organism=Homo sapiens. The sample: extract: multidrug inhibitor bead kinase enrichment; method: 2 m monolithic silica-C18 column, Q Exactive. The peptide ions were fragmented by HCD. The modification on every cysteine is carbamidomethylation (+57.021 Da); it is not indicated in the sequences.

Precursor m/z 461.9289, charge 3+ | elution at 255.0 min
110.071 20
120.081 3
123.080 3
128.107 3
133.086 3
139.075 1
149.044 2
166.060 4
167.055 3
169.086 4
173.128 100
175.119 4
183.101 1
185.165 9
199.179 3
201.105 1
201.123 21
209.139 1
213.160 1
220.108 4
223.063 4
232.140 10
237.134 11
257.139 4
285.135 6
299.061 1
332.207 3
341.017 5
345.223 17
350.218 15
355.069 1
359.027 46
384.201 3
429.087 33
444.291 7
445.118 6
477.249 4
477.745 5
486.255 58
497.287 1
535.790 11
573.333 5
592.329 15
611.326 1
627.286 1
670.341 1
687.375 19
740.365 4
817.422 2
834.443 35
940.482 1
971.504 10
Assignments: y1 at 175.12 | y2 at 232.14 | y3 at 345.22 | y4 at 444.29 | y5 at 573.33 | y6 at 687.38 | y7 at 834.44 | y8 at 971.50 | y8++ at 486.26 | y9++ at 535.79 | y10++ at 592.33 | b2 at 201.12 | b8 at 940.48 | y7-NH3 at 817.42 | y8-H2O++ at 477.25 | y8-NH3++ at 477.75 | a2 at 173.13 | internal IV-CO at 185.17 | internal VH-CO at 209.14 | internal IV at 213.16 | internal VH at 237.13 | internal HF-CO at 257.14 | internal HF at 285.14 | internal IVH at 350.22 | internal VHF at 384.20 | internal IVHF at 497.29 | imm. H at 110.07 | imm. F at 120.08
Call: SLIVHFNEVIGR
Estimated confidence: near certain, 99%
Close rivals: none
Elemental formula: C63H102N18O17; Order not fixed by the main ion series: S1-L2